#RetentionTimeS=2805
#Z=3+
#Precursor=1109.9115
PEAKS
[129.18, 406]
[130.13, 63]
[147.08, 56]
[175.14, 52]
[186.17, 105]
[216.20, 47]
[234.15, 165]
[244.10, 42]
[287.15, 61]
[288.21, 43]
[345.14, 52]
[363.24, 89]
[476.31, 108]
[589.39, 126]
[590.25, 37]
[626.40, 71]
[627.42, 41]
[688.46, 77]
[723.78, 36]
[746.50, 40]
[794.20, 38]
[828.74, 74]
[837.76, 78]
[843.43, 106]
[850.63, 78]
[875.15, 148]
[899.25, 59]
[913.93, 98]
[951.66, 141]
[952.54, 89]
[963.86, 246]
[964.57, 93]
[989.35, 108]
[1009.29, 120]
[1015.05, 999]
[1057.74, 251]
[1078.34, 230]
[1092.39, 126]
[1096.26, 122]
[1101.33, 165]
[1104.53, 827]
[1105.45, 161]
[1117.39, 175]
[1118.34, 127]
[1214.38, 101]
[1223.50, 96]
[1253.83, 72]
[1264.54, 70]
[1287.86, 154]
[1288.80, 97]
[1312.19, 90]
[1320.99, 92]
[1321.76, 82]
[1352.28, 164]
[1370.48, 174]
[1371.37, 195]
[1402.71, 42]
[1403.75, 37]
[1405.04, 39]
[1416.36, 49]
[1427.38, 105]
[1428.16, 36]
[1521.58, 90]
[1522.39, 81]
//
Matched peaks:
ion	m/z
y1-H2O	129.18
b17 2+	963.86
b24 2+	1370.48
y2	234.15
y22 2+	1287.86
b25 3+	951.66
y5	589.39
y4	476.31
b26 3+	989.35
b22 3+	843.43
b24 3+	913.93
y21 2+	1223.50
b23 2+	1320.99
y26 2+	1521.58
y3	363.24
y15-H2O 2+	850.63
y6	688.46
b6	626.40
b22 2+	1264.54
b3	287.15
y1	147.08
y24 2+	1416.36
y2-H2O	216.20
y12	1402.71
y5 isotope	590.25
y12 isotope	1403.75
b19 3+	723.78
Call: TGKPLEKENQESLRSLDENQETIVLLESK
Estimated confidence: 0.99
Elemental formula: C141H239N39O53 | Mass error: -2.4 ppm | Intensity explained: 35% | Source protein: Nestin (Nes, Q6P5H2) | Neutral mass: 3326.713 Da

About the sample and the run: Source species: Mus musculus. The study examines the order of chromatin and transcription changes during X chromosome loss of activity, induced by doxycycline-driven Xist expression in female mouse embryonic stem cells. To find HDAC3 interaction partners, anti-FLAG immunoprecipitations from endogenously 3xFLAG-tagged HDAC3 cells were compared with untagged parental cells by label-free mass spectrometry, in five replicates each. Conditions of this sample: strain: TX1072 female embryonic stem cell line or derived clone; material: embryonic stem cell nuclear extract; extract: anti-FLAG immunoprecipitation, on-bead digest. The digesting enzyme was trypsin. Mass spectrometer Orbitrap Fusion, fragmentation HCD. MS2 resolution: low (0.5 m/z tolerance).